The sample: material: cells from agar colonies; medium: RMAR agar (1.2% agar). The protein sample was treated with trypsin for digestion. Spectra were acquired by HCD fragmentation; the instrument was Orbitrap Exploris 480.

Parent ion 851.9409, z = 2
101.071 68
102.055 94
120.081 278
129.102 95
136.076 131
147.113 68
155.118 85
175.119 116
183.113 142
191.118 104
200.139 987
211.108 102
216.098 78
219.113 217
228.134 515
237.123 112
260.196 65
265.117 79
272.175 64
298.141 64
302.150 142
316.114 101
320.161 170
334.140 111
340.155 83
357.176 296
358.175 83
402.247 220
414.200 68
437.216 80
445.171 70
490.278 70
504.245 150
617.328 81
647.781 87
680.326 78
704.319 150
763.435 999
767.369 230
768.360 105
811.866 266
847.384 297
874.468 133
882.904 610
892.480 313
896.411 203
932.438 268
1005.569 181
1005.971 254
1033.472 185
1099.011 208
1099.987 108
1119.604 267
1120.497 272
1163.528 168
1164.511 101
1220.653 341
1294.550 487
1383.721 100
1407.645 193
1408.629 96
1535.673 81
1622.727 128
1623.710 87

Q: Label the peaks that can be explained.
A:
147.113	y1
260.196	y2
763.435	y7
892.480	y8
1005.569	y9
1119.604	y10
1220.653	y11
1383.721	y12
219.113	b2
320.161	b3
129.102	y1-H2O
874.468	y8-H2O
302.150	b3-H2O
1163.528	b11-H2O
1164.511	b11-NH3
191.118	a2
357.176	internal NLE
504.245	internal PGSYV
617.328	internal PGSYVL
102.055	E immonium
120.081	F immonium
136.076	Y immonium

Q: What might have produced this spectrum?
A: FATYTNLEPGSYVLK
Posterior probability: 99%

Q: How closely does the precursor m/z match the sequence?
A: theoretical_mz=851.9380; error=+3.4 ppm.